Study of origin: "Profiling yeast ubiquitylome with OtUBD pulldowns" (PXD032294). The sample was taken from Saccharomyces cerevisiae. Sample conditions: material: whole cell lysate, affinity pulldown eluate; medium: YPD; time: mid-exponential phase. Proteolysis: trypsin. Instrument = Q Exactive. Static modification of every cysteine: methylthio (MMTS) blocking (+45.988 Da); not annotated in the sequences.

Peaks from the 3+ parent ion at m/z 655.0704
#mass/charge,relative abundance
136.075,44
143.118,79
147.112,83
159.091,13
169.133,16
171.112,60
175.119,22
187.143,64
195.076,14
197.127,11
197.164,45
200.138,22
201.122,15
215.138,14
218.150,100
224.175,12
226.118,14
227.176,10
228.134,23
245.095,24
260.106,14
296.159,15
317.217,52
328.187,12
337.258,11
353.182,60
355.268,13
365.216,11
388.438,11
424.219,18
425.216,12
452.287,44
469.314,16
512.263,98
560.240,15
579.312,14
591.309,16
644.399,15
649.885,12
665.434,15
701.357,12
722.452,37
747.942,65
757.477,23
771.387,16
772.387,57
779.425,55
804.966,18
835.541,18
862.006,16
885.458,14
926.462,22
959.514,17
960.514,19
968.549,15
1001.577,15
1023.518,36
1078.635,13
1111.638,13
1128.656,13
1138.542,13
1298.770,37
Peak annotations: 147.112 -> y1 +K; 218.150 -> y2 +A; 317.217 -> y3 +V; 644.399 -> y6 +DLV; 757.477 -> y7 +I; 1128.656 -> y10 +QDK; 1298.770 -> y12 +GL; 649.885 -> y12^2+; 747.942 -> y14^2+ +PV; 804.966 -> y15^2+ +N; 355.268 -> b3 +KLL; 469.314 -> b4 +N; 665.434 -> b6 +PV; 722.452 -> b7 +G; 835.541 -> b8 +L; 1078.635 -> b10 +QD; 200.138 -> y2-H2O; 201.122 -> y2-NH3; 1111.638 -> y10-NH3; 224.175 -> b2-H2O; 337.258 -> b3-H2O; 169.133 -> b3-H2O^2+; 452.287 -> b4-NH3; 328.187 -> internal-DLV
Sequence: KLLNPVGLQDKIDLVVAK
ID confidence: 0.99
Bonds covered: 11 of 17 | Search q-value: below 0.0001 | Measured neutral mass: 1962.189 Da | Order not shown by the fragments: K1-L3, P5-V6, Q9-D10, D13-V15